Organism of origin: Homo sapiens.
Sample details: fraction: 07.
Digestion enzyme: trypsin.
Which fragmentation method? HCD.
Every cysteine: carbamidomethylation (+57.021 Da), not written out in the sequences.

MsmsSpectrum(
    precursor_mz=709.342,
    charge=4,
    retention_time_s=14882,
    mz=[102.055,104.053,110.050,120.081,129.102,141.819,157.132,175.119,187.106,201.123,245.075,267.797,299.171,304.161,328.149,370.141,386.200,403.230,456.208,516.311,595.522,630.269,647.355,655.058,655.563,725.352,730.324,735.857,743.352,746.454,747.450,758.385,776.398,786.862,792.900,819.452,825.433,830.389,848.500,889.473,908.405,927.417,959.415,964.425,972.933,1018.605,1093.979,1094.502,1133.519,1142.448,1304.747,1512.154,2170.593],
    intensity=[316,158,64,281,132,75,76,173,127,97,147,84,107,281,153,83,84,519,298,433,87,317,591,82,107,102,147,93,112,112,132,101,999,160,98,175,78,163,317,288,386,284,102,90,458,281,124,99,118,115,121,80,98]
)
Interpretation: DKEQELSEEDKQLQDELEMLVER picked at isotope +1 (very likely)
Formula: C117H193N31O48S
Theoretical neutral mass: 2832.3335 Da
Matched intensity: 62%
Protein match: 26S proteasome non-ATPase regulatory subunit 2 (PSMD2, Q13200)
Location: 40-62
Precursor neutral mass: 2833.339 Da (M+1 peak)
Annotation:
175.119 → y1
304.161 → y2
403.230 → y3
516.311 → y4
647.355 → y5
776.398 → y6
889.473 → y7
630.269 → b5
743.352 → b6
830.389 → b7
959.415 → b8
730.324 → b12(2+)
786.862 → b13(2+)
908.405 → b15(2+)
972.933 → b16(2+)
1093.979 → b18(2+)
386.200 → y3-NH3
758.385 → y6-H2O
725.352 → b6-H2O
964.425 → b16-NH3(2+)
201.123 → int. LS
245.075 → int. ED
102.055 → imm E
104.053 → imm M